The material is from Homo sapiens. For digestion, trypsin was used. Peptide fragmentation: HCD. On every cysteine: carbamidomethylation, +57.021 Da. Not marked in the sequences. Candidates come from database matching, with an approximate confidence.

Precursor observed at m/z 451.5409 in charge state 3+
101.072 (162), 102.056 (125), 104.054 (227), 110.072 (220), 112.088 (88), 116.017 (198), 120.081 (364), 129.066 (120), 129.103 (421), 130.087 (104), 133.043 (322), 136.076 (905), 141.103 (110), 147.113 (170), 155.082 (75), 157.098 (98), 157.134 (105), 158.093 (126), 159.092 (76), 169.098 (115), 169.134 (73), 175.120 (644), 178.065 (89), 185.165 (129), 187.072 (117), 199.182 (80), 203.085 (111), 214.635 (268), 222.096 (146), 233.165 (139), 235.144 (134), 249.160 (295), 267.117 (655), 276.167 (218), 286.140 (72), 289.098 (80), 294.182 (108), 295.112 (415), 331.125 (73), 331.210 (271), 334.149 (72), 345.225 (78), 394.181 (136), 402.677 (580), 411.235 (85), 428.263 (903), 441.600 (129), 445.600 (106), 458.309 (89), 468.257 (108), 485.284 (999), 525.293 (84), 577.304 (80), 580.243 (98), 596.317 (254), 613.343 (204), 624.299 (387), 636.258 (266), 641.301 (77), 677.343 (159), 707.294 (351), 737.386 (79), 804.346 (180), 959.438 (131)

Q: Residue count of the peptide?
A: It has 12 residues.

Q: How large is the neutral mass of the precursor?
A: 1351.601 Da, found by subtracting 1.00728 from the m/z and multiplying the difference by 3.

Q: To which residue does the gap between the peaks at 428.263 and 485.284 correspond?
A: Between the peaks lies a gap of 57.021, matching glycine (G), for which the residue mass is 57.021.

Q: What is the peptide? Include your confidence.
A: MYVGECQGPGVR (very high, 99%)

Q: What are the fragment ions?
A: imm Q at 101.07, imm E at 102.06, imm M at 104.05, imm R-NH3 at 112.09, int(VG-CO) at 129.10, imm C(cam) at 133.04, imm Y at 136.08, int(GP) at 155.08, int(VG) at 157.10, y1-NH3 at 158.09, y1 at 175.12, int(GE) at 187.07, y4++ at 214.64, a2 at 267.12, int(VGE) at 286.14, int(CQ) at 289.10, b2 at 295.11, y3 at 331.21, b3 at 394.18, y4-NH3 at 411.24, y4 at 428.26, y5-NH3 at 468.26, y5 at 485.28, b5 at 580.24, y6-NH3 at 596.32, y6 at 613.34, y9 at 959.44

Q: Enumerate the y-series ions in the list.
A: y1, y3, y4, y5, y6 and y9.